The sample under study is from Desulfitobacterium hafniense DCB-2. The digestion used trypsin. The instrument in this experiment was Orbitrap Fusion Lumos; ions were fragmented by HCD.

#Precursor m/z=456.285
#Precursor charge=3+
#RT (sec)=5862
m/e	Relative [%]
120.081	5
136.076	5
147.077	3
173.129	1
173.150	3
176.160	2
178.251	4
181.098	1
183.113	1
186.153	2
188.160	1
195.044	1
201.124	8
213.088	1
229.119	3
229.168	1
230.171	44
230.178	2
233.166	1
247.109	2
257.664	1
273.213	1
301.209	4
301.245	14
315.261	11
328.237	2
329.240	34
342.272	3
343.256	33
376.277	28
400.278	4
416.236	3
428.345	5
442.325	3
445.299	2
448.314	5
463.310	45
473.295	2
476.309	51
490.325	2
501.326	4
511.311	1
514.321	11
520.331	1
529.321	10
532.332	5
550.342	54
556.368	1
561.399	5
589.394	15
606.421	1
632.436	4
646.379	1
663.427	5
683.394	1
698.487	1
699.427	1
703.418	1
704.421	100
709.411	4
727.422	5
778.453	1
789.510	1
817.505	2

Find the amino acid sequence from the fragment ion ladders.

The precursor appears at m/z 456.285 with charge 3+; its neutral mass is 1365.833 Da.

Beginning at water plus a proton (19.018), read the y ions from the C-terminus:
y1 376.277: +357.259 = K(+229.16)
y2 463.310: +87.033 = S
y3 550.342: +87.032 = S
y4 663.427: +113.085 = L/I
y5 778.453: +115.026 = D
Final y -> MH+: 588.39 = residues not identified by this step

b ladder, starting at 1.007 for a proton, read from the N-terminus:
b1 329.240: +328.233 = V with the terminal +229.16
b2 476.309: +147.069 = F
b3 589.394: +113.085 = L/I
b4 704.421: +115.027 = D
b5 817.505: +113.084 = L/I
What remains between the final b ion and the whole peptide (MH+, less water)? 531.32 = residues not identified by this step

Result: (+229.16)-VFIDISSK(+229.16), 1365.827 Da (calculated). The ladders do not distinguish L from I.

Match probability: 99%
What each peak is:
b4: 704.421
y3: 550.342
b2: 476.309
y2: 463.310
whole tag: 230.171
b1: 329.240
y1: 376.277
b3: 589.394
a1: 301.245
int(IS): 201.124
a2: 448.314
imm. F: 120.081
y4: 663.427
a3: 561.399
y3-H2O: 532.332
int(ID): 229.119
y2-H2O: 445.299
b5: 817.505
int(IS-CO): 173.129
y5: 778.453
a5: 789.510
int(IS-H2O): 183.113